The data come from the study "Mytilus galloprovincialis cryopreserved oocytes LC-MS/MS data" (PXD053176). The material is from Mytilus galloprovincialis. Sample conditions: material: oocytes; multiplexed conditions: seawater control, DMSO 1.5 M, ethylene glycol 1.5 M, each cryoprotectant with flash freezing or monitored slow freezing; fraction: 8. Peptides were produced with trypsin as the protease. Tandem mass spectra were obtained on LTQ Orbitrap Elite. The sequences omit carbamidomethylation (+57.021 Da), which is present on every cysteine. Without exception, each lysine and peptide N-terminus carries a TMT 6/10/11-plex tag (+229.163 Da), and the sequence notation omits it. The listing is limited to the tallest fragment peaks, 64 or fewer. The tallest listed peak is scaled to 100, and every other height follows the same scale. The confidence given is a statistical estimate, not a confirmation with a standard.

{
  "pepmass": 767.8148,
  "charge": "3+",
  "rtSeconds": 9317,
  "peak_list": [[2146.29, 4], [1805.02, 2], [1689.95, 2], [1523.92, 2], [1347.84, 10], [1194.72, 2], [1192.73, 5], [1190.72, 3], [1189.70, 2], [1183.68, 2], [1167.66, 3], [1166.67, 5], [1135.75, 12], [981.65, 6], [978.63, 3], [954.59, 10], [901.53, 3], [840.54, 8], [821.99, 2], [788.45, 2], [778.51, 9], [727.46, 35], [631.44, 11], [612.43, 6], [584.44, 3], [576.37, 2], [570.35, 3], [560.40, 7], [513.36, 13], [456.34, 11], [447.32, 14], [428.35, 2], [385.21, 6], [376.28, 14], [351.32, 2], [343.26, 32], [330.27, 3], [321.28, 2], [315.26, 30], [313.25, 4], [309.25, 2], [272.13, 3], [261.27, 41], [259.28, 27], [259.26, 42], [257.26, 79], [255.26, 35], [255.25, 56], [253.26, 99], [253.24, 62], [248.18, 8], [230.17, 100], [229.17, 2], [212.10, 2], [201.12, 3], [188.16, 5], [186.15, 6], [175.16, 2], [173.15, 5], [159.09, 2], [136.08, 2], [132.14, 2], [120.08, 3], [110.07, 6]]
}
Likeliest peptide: IIGVDINPDKFAIAK (0.99)
Mods: only the fixed ones
Calculated mass: 2300.4076 Da
Intensity explained: 38%
Bonds covered: 13 of 14
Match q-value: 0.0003
Neutral mass: 2300.423 Da
Order not fixed by the main ion series: P8-D9
Labelled peaks: 376.28 is y1 +K, 447.32 is y2 +A, 560.40 is y3 +I, 631.44 is y4 +A, 778.51 is y5 +F, 1347.84 is y8 +PDK, 343.26 is b1 +I, 456.34 is b2 +I, 513.36 is b3 +G, 612.43 is b4 +V, 727.46 is b5 +D, 840.54 is b6 +I, 954.59 is b7 +N, 1166.67 is b9 +PD, 1523.92 is b10 +K, 315.26 is a1, 428.35 is a2, 584.44 is a4, 272.13 is internal GVD, 385.21 is internal IGVD, 570.35 is internal PDK, 576.37 is internal KFA, 788.45 is internal PDKFA, 120.08 is imm(F), 230.17 is intact tag